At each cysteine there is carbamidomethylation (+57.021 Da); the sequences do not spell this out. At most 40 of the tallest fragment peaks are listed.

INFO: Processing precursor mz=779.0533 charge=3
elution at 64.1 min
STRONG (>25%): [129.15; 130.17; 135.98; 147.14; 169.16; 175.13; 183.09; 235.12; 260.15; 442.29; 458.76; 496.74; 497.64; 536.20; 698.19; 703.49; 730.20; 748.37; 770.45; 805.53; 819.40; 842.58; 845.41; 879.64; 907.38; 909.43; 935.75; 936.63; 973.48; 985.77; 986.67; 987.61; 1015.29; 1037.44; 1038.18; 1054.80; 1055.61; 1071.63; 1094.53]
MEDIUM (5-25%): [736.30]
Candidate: PAYDGEDAPVLLSSDPEHPVVK
Conf.: 0.90
Mods: none | Molecular formula: C104H159N25O36 | Calculated monoisotopic mass: 2334.1380 Da | Mass error: +0.0 ppm | Bond coverage: 8 of 21 | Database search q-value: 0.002 | Organism: Mycolicibacterium smegmatis | Neutral mass: 2334.138 Da | Stretches of unproven order: P1-A2, Y3-D7, V10-L12, S13-D15, P16-H18, P19-V21
Assignments: {"y1": 147.14, "y4": 442.29, "y7": 805.53, "y10": 1094.53, "b2": 169.16, "b7": 748.37, "b8": 819.40, "b9(2+)": 458.76, "y1-H2O": 129.15, "immonium Y": 135.98}

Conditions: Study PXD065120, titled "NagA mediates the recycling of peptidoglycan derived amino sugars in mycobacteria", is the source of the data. The sample was taken from Mycolicibacterium smegmatis. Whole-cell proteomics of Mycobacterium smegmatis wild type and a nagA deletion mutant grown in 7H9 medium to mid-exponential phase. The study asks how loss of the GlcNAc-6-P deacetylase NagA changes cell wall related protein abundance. Proteolytic enzyme: trypsin. The measurements were made on Orbitrap Fusion. Low-resolution MS/MS; allow 0.5 m/z on fragment masses.